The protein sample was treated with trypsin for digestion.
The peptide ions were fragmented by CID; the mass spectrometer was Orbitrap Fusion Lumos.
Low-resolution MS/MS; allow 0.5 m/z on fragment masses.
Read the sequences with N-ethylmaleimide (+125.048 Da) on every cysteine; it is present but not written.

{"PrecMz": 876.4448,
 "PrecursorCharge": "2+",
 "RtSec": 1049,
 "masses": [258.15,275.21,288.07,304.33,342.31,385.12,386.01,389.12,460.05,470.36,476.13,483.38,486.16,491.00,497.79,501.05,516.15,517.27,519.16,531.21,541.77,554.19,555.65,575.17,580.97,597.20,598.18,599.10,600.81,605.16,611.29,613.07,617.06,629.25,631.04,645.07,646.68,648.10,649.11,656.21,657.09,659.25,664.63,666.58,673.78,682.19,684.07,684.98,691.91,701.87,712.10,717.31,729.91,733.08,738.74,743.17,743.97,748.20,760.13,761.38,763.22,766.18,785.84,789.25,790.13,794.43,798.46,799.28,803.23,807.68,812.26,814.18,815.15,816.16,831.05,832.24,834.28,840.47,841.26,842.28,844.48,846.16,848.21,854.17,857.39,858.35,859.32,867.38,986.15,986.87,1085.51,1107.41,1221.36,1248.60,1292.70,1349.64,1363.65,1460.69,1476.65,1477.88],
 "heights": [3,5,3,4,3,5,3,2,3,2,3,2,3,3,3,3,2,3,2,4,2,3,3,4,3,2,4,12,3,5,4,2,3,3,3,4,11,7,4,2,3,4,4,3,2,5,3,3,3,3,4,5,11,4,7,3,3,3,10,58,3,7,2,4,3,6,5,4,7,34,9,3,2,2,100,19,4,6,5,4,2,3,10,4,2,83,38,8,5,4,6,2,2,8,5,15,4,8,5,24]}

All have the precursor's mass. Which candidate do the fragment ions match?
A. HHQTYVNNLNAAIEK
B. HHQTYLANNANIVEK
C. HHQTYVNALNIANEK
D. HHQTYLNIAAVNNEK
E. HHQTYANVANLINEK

Answer: A (HHQTYVNNLNAAIEK).

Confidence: almost certain, 99%
Identified fragments:
- y14 2+, 807.68
- y13, 1477.88
- y12, 1349.64
- b13-H2O 2+, 729.91
- b11 2+, 646.68
- y13-NH3, 1460.69
- y11, 1248.60
- y10, 1085.51
- b11, 1292.70
- b2, 275.21
- b3-H2O, 385.12
- b13, 1476.65
- b12, 1363.65
- y5, 531.21
- b4-H2O, 486.16
- b6-H2O, 748.20
- a4, 476.13
- b9, 1107.41
- y3, 389.12